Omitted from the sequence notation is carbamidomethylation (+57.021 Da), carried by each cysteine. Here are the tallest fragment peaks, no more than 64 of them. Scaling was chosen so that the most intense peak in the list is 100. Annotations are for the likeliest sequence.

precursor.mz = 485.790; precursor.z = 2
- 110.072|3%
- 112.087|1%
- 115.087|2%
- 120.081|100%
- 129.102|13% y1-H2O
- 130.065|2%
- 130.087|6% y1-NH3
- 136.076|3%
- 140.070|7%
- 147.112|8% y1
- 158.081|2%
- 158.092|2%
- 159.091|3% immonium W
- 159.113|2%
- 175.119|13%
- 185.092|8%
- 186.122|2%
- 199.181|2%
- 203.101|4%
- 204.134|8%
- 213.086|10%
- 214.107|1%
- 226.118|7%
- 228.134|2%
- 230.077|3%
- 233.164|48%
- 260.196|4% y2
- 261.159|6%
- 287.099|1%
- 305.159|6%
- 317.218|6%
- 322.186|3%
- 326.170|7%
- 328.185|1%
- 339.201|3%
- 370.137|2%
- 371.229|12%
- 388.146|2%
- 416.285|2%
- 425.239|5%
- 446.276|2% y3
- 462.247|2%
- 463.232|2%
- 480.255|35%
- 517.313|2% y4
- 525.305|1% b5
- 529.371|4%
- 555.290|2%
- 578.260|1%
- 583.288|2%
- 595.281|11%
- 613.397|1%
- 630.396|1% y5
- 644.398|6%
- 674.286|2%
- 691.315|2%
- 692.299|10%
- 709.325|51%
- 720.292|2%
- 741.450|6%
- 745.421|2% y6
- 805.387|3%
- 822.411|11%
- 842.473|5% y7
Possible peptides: {"KPDIAWLK": "90%"}
Modified residues: none
Monoisotopic mass: 969.5648 Da
Share of listed intensity explained: 10%
Bond coverage: 7 of 7
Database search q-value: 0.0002
Precursor neutral mass: 969.565 Da

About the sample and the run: The protease used was trypsin. MS2 spectra: HCD, acquired on Q Exactive.